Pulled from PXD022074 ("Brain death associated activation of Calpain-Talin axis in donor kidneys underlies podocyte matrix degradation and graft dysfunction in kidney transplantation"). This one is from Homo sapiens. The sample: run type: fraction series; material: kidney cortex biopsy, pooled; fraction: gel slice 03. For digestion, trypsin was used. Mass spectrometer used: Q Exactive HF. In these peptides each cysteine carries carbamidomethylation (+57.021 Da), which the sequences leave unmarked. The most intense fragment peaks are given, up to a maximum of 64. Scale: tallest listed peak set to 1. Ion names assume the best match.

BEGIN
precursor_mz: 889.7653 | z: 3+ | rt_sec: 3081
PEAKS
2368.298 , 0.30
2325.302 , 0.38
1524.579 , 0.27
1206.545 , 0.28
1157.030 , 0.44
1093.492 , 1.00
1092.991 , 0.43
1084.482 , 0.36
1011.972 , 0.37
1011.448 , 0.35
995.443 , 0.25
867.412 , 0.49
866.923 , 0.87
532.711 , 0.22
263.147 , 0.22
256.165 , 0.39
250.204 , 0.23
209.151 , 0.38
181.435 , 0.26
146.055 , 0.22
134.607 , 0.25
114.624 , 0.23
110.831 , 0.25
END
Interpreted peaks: 866.923 (y13++), 1092.991 (y17++), 1157.030 (y18++), 1206.545 (y19++), 256.165 (b3), 1084.482 (y17-NH3++), 1093.492 (y17++ 13C)
Best hit: VGVVQYSSDTRTEFNLNQYYQR
How sure: weak